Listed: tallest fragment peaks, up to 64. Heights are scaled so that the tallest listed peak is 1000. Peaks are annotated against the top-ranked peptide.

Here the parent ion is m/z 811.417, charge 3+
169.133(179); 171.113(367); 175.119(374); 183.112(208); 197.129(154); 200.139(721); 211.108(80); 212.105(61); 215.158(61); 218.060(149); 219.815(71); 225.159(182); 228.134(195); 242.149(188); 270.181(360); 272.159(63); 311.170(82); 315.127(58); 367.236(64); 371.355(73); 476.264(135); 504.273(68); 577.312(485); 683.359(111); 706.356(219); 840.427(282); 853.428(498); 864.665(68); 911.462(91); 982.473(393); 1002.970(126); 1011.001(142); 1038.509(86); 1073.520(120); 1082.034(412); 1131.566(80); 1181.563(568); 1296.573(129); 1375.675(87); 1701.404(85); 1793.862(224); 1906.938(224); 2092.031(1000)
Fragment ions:
* 175.119 = y1 +R
* 476.264 = y4 +GLM
* 577.312 = y5 +T
* 706.356 = y6 +E
* 853.428 = y7 +F
* 982.473 = y8 +E
* 1181.563 = y10 +AQ
* 1296.573 = y11 +D
* 1793.862 = y15
* 1906.938 = y16 +L
* 1011.001 = y17 2+ +N
* 2092.031 = y18 +A
* 1082.034 = y19 2+ +A
* 1131.566 = y20 2+ +V
* 171.113 = b2 +GL
* 270.181 = b3 +V
* 1073.520 = y19-NH3 2+
* 200.139 = internal-NL-CO
* 228.134 = internal-NL
* 242.149 = internal-VAA
* 272.159 = internal-TGL
* 315.127 = internal-DAQ
Candidate: GLVAANLNNRLDAQEFETGLMR
Confidence: 99%
Mods: none; Formula: C103H170N32O34S; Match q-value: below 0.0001; Protein: CamS sex pheromone cAM373 family protein (BG04_2580, A0A0B6ADF1); Measured neutral mass: 2431.229 Da

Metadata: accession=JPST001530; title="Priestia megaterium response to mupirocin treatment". Derived from Priestia megaterium NBRC 15308 = ATCC 14581. Recorded for this sample: strain: NBRC 15308 (ATCC 14581). Proteins were proteolysed with trypsin. The peptides were measured on Q Exactive.